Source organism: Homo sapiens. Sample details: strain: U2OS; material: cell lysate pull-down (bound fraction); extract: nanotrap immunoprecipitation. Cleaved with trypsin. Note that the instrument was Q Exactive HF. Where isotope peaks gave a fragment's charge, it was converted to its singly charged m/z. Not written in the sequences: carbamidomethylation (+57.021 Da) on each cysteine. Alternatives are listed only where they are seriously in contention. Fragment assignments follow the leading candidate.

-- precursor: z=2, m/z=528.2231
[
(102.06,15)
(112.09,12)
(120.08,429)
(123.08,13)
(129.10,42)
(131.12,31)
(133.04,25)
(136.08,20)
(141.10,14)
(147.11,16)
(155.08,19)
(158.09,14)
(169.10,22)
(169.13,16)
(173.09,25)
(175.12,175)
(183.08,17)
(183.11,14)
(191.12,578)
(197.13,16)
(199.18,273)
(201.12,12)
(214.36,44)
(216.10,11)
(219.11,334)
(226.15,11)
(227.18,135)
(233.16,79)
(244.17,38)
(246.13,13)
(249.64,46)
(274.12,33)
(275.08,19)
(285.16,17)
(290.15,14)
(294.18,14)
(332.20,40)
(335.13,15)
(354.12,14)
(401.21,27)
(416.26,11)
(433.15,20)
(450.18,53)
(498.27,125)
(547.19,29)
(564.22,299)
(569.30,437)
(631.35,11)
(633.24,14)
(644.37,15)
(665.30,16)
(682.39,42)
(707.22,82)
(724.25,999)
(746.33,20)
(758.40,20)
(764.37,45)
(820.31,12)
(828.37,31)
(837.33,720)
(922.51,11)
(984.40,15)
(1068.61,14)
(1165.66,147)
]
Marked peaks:
imm. R-NH3	112.09
imm. F	120.08
imm. C(cam)	133.04
y1-NH3	158.09
y1	175.12
a2	191.12
b2	219.11
IC-CO internal	246.13
IC internal	274.12
CN internal	275.08
y2	290.15
b3	332.20
y5-NH3²⁺	354.12
y3-NH3	433.15
y3	450.18
y4-NH3	547.19
y4	564.22
y5-NH3	707.22
y5	724.25
y6-NH3	820.31
y6	837.33
y7	984.40
Proposed peptides:
#1 AFICNCDR [confident, 99%]
Formula: C42H66N14O14S2
Error: -0.7 ppm
Bonds covered: 7 of 7
Protein's organism: Homo sapiens
Precursor neutral mass: 1054.432 Da
Order not fixed by the main ion series: none